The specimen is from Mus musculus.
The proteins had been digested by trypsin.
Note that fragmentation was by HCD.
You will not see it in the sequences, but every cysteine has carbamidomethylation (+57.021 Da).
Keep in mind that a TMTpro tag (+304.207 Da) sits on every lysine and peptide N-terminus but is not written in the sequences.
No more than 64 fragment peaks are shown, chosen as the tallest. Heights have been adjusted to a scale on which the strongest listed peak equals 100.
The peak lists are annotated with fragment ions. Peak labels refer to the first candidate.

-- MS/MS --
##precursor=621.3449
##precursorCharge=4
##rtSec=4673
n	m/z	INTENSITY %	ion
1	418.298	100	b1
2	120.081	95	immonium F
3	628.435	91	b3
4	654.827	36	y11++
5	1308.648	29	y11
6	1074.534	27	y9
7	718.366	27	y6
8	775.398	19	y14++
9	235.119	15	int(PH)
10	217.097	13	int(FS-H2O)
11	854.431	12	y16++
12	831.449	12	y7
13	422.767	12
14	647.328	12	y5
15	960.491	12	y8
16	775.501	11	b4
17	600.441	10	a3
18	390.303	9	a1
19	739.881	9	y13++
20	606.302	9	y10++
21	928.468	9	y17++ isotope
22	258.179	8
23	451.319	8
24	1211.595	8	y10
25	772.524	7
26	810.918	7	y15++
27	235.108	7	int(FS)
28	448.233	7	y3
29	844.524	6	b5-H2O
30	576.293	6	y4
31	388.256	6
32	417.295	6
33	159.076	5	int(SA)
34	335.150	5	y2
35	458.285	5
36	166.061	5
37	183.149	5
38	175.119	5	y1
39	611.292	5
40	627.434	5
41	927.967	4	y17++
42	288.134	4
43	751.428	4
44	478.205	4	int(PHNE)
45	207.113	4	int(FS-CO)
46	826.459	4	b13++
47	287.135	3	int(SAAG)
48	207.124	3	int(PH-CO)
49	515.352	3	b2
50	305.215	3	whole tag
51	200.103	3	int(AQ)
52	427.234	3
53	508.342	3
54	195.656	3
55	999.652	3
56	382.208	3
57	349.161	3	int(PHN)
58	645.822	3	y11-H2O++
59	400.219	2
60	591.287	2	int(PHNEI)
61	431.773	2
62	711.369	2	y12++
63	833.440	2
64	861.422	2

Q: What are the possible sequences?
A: IPIFSAAGLPHNEIAAQICR
Confidence: confident, 99%

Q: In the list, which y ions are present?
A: y1, y2, y3, y4, y5, y6, y7, y8, y9, y10, y11, y12, y13, y14, y15, y16 and y17.